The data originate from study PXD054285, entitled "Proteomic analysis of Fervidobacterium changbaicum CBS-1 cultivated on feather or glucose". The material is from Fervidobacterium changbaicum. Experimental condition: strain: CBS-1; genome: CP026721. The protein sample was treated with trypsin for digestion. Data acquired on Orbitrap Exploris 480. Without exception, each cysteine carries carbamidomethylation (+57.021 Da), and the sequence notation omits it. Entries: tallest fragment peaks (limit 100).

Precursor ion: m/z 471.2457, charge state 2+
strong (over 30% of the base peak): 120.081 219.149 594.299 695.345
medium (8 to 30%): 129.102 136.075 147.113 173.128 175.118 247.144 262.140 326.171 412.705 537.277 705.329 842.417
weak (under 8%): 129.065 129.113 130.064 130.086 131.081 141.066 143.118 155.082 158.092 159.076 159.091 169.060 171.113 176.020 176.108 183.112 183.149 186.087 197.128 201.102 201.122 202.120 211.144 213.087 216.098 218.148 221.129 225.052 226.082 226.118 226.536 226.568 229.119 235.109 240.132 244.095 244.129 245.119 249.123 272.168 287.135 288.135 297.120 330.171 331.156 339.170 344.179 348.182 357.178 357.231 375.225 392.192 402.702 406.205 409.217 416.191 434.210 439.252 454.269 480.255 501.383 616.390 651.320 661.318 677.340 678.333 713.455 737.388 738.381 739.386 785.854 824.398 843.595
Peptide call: VFTGGAFSR
Estimated confidence: secure, 99%
Not ruled out: nothing close
Modifications: none
Chemical formula: C43H64N12O12
Precursor error: +0.2 ppm
Explained intensity: 66%
Bond coverage: 7 of 8
From protein: Protein translocase subunit SecY (secY, A0ABX5QRV1)
Organism: Fervidobacterium changbaicum
Measured neutral mass: 940.477 Da
Residues whose order the peaks leave open: F7-S8
Matched peaks: Imm-F (120.081); internal GA (129.065); Imm-R (129.113); internal TG-CO (131.081); internal TG-H2O (141.066); y1-NH3 (158.092); internal TG (159.076); y1 (175.118); internal GGA (186.087); internal TGG (216.098); a2 (219.149); internal FT-CO (221.129); internal FS (235.109); b2 (247.144); internal FT (249.123); internal TGGA (287.135); y7-H2O(2+) (339.170); y7(2+) (348.182); y3-NH3 (392.192); y3 (409.217); y8-H2O(2+) (412.705); y4 (480.255); y5 (537.277); y6 (594.299); y7-H2O (677.340); y7 (695.345); y8-H2O (824.398); y8 (842.417)